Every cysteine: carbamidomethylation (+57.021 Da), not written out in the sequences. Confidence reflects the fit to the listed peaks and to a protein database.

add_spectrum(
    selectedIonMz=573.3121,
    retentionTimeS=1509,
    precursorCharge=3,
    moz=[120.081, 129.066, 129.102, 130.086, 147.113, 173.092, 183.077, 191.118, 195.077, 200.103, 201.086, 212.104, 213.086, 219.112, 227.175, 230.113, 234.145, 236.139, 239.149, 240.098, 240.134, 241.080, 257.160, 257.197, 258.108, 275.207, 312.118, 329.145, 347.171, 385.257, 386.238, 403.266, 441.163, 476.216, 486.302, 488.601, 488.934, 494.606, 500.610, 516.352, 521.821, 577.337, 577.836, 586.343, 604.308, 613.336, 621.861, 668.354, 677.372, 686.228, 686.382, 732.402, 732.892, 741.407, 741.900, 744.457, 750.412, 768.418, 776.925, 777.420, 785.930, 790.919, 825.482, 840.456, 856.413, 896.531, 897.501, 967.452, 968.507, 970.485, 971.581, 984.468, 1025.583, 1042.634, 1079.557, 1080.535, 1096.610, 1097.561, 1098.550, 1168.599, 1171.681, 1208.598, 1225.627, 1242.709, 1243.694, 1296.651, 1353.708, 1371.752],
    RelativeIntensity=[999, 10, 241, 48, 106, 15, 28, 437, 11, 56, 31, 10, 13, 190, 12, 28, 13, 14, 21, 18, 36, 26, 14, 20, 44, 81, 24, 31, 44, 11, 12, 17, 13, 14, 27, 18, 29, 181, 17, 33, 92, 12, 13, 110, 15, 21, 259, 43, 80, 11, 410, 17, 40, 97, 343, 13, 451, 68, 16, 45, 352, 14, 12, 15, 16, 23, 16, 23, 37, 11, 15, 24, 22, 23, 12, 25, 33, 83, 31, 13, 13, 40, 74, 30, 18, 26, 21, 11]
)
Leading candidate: FAQEAEAARVELQKK (confidence 0.99)
Molecular formula: C75H124N22O24 | Mass error: -0.8 ppm | Matched intensity: 79% | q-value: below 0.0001 | Source protein: Neurofilament heavy polypeptide (Nefh, P19246) | Location: 203-217 | Precursor neutral mass: 1716.914 Da
Ion assignments: 120.081 = immonium F, 750.412 = y13²⁺, 191.118 = a2, 686.382 = y12²⁺, 785.930 = y14²⁺, 741.900 = y13-NH3²⁺, 621.861 = y11²⁺, 129.102 = y1-H2O, 219.112 = b2, 586.343 = y10²⁺, 147.113 = y1, 741.407 = y13-H2O²⁺, 521.821 = y9²⁺, 275.207 = y2, 677.372 = y12-H2O²⁺, 200.103 = internal-AQ, 130.086 = y1-NH3, 347.171 = b3, 258.108 = internal-QE, 516.352 = y4, 329.145 = internal-AQE, 201.086 = internal-EA, 1242.709 = y11, 183.077 = internal-EA-H2O, 230.113 = internal-QE-CO, 486.302 = y8²⁺, 1042.634 = y9, 257.197 = y2-H2O, 240.098 = internal-QE-H2O, 500.610 = y13³⁺, 403.266 = y3, 776.925 = y14-H2O²⁺, 173.092 = internal-EA-CO, 257.160 = internal-QK, 476.216 = b4, 744.457 = y6, 1171.681 = y10, 577.836 = y10-H2O²⁺+i, 386.238 = y3-NH3, 577.337 = y10-H2O²⁺, 1371.752 = y12, 385.257 = y3-H2O

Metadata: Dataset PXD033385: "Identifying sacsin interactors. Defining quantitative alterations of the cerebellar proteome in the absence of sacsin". The study's record names Homo sapiens and Mus musculus. Sample details: strain: C57BL/6; material: cerebellum; genotype: Sacs knockout; extract: whole tissue lysate (8 M urea); method: Orbitrap Exploris 480. Cleavage enzyme: trypsin. MS2 fragmentation method: HCD.